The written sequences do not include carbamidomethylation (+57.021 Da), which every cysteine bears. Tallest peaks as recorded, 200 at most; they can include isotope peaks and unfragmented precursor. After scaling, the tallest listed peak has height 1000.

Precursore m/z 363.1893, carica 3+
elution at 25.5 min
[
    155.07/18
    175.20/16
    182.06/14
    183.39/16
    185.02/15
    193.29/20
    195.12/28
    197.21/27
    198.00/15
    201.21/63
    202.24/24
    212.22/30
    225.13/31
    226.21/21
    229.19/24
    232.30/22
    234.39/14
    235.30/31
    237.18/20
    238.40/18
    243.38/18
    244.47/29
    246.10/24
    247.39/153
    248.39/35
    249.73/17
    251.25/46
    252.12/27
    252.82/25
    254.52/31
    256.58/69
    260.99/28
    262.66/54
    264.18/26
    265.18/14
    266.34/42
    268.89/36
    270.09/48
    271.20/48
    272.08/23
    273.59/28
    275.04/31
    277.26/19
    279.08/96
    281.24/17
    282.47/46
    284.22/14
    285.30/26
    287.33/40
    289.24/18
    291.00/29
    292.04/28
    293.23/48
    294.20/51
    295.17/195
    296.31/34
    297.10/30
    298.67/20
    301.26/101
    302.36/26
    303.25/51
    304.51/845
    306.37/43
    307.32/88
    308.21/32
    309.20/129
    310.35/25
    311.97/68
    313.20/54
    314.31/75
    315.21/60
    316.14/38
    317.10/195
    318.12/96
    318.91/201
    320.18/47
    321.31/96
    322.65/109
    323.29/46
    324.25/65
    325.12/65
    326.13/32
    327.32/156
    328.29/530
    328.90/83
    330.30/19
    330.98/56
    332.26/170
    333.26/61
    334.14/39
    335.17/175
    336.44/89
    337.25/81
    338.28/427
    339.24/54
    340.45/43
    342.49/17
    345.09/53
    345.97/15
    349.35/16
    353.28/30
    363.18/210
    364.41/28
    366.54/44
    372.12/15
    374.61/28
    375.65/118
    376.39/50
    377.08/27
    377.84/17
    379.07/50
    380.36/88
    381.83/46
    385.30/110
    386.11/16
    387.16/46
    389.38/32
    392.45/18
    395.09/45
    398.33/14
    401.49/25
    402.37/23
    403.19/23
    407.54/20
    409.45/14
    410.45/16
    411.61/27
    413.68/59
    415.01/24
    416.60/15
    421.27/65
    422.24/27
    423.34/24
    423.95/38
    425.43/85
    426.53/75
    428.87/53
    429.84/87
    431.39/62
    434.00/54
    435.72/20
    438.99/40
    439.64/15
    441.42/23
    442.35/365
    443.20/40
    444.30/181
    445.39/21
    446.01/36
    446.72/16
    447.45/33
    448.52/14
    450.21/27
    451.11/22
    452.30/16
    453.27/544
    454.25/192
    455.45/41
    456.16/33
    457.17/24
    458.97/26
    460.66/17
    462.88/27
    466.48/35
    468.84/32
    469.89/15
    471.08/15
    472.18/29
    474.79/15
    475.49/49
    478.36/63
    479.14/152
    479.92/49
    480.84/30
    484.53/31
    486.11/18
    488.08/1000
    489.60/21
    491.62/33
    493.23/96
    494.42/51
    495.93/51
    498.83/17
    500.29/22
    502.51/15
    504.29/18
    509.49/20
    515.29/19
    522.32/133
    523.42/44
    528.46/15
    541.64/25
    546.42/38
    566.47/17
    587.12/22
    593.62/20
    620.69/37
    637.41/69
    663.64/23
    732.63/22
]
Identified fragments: b2 at 201.21, b6-18^2 at 309.20, y5^2 at 332.26, y2 or b3 at 338.28, y6^2 or b7^2 at 375.65, b4 at 425.43, y7^2 at 444.30, y3 at 453.27, y3 13C at 454.25, y8^2 at 488.08, b5 at 522.32, b5 13C at 523.42
Assignment: ISHSPLDYR (98%)
Modified residues: none; Mass error: +0.2 ppm; Bonds covered: 5 of 8; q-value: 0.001; Source protein: Semaphorin-3C (SEMA3C, O42236); Location: 47-55; Organism: Gallus gallus; Neutral mass: 1086.546 Da

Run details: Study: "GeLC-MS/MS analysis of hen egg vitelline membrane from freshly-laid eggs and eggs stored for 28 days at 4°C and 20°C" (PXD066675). The material is from Gallus gallus. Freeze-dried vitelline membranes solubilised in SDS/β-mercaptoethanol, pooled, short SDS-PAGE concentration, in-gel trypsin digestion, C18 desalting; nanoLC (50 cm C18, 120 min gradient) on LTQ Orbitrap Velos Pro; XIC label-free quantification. Sample details: strain: Lohmann Tradition laying hens; material: egg vitelline membrane; time: 28 days storage; treatment: storage at 20 °C. Proteolysis: trypsin. Which instrument? LTQ Orbitrap Velos. Fragment m/z values are accurate only to about 0.5.